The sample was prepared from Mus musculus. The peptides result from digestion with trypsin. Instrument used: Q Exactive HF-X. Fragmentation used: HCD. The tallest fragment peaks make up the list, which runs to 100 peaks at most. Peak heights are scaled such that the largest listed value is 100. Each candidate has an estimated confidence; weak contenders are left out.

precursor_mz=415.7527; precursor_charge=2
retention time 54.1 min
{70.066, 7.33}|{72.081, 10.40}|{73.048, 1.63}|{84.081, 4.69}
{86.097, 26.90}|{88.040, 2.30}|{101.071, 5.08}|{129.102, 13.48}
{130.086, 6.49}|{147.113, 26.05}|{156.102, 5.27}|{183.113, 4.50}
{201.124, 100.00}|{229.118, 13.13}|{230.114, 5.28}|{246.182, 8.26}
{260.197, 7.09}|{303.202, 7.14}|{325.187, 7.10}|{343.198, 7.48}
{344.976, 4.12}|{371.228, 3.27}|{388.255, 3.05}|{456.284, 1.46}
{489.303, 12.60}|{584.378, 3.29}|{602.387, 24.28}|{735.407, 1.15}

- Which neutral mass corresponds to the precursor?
  The neutral mass is 829.491 Da, from (m/z − 1.00728) × 2.

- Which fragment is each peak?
  147.11 = y1, 260.20 = y2, 388.26 = y3, 489.30 = y4, 602.39 = y5, 229.12 = b2, 129.10 = y1-H2O, 130.09 = y1-NH3, 371.23 = y3-NH3, 584.38 = y5-H2O, 88.04 = a1, 201.12 = a2, 230.11 = int TQ, 325.19 = int LTQ-H2O, 343.20 = int LTQ, 456.28 = int ILTQ, 84.08 = imm(K-NH3), 86.10 = imm(L/I), 101.07 = imm(Q)

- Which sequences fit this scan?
  1. DILTQLK, firm, 98%